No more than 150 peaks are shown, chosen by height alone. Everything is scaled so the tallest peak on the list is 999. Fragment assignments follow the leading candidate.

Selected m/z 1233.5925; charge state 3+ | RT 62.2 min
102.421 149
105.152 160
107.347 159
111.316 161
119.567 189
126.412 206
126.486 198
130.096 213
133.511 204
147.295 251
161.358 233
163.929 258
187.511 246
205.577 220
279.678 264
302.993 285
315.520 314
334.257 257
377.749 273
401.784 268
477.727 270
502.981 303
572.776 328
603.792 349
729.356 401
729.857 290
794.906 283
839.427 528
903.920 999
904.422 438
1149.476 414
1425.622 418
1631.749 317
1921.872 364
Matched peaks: 1149.476 -> y10 | 1425.622 -> y12 +YL | 903.920 -> y16^2 | 1921.872 -> y17 +D | 603.792 -> b11^2 | 839.427 -> b16^2 | 794.906 -> b15-H2O^2 | 904.422 -> y16^2 isotope
Possible identities:
#1 MIHSMVAHLDAVTSLAVDPNGIYLMSGSHDC(cam)SIR isolated at M+1 (about even, 60%)

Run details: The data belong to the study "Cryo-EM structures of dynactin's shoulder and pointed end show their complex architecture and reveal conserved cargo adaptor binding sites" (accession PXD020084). Sample species: Homo sapiens. Structural study of the dynactin complex combining cryo-EM with crosslinking mass spectrometry to build models of the shoulder and pointed end. Purified dynactin was crosslinked with BS3, digested, and crosslinked peptides were enriched by strong cation exchange and size exclusion chromatography fractionation before LC-MS/MS; crosslinks support subunit assignment. Conditions of this sample: run type: fraction series; material: purified dynactin complex from brain; treatment: BS3 crosslinking; dose: 1.5 mM BS3; time: 2 hours crosslinking at 4 °C; extract: strong cation exchange crosslink enrichment; fraction: SCX fractions 20-21. Proteolysis was carried out with trypsin. Instrument | Orbitrap Fusion Lumos.